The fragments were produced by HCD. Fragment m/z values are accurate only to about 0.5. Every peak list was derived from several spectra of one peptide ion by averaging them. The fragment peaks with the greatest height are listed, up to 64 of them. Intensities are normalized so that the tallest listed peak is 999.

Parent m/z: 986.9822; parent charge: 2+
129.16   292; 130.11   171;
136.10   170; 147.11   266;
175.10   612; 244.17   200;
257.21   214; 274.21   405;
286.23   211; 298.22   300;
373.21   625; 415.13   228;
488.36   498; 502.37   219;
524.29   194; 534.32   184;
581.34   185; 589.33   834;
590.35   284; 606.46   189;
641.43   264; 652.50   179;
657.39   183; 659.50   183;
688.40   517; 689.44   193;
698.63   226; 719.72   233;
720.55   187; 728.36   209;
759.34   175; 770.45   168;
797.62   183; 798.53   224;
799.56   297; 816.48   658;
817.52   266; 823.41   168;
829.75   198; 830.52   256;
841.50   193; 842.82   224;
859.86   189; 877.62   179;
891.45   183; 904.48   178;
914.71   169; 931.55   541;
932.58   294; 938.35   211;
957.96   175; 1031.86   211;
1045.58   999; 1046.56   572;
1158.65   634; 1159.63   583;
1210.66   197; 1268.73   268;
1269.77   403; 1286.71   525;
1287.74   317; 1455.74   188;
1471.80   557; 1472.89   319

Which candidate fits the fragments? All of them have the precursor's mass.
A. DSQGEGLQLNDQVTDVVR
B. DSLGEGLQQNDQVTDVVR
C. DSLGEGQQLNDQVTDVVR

Choose C, DSLGEGQQLNDQVTDVVR. b and y ions matched in the spectrum: 11 for A, 12 for B and 14 for C.

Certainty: 99%
Annotated peaks: a2 or y1 175.10, y2-NH3 257.21, y2 274.21, b3-H2O 298.22, b4 or y3 373.21, y4 488.36, b5 502.37, y5 589.33, y5 iso1 590.35, y6 688.40, y6 iso1 689.44, y7-H2O 798.53, y7 816.48, y7 iso1 817.52, y8 931.55, y8 iso1 932.58, y9 1045.58, y9 iso1 1046.56, y10 1158.65, y10 iso1 1159.63, y11-H2O 1268.73, y11 1286.71, y11 iso1 1287.74, y13 1471.80, y13 iso1 1472.89